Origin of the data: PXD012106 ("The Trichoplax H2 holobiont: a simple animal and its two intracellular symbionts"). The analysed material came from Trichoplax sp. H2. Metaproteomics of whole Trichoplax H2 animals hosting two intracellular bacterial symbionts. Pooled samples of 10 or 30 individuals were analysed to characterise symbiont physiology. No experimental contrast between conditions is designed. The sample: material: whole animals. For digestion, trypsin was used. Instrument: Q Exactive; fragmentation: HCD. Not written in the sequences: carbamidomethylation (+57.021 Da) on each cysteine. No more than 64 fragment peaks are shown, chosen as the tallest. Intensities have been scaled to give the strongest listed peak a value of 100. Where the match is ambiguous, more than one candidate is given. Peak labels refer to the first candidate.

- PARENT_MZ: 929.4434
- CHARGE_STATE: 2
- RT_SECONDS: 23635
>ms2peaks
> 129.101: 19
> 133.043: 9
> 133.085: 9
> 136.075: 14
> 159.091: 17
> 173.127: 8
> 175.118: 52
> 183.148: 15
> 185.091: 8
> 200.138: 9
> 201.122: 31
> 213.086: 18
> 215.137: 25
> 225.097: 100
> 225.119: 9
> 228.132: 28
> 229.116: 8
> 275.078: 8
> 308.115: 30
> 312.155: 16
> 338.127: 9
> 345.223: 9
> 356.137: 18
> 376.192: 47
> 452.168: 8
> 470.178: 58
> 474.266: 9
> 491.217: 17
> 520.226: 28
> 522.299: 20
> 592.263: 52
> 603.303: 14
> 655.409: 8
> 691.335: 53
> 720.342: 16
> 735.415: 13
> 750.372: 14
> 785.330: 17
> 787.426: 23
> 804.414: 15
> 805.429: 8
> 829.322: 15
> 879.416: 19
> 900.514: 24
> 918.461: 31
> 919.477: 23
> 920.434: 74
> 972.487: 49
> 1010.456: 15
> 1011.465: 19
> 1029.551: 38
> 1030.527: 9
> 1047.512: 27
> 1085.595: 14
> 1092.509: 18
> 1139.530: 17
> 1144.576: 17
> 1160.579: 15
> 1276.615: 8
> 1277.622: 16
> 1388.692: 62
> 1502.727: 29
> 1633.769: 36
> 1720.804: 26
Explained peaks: {"y1 +R": 175.118, "y3 +AV": 345.223, "y4 +E": 474.266, "y5 +E": 603.303, "y7 +AI": 787.426, "y8 +I": 900.514, "y9 +E": 1029.551, "y10 +D": 1144.576, "y12 +PF": 1388.692, "y13 +N": 1502.727, "y14 +M": 1633.769, "y15 +S": 1720.804, "b2 +HS": 225.097, "b3 +M": 356.137, "b4 +N": 470.178, "b7 +PFD": 829.322, "b3-H2O": 338.127, "b4-H2O": 452.168, "precursor-H2O²⁺": 920.434}
Possible sequences:
#1 HSMNPFDEIAIEEAVR [0.99]
PTMs: none
Formula: C80H124N22O27S
Monoisotopic mass: 1856.8727 Da
Matched intensity: 42%
Cleavages seen: 12 of 15
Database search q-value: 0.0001
Protein match: Electron transfer flavoprotein subunit beta (TRIADDRAFT_37485, B3RU85)
Position in protein: 35-50
Neutral mass: 1856.872 Da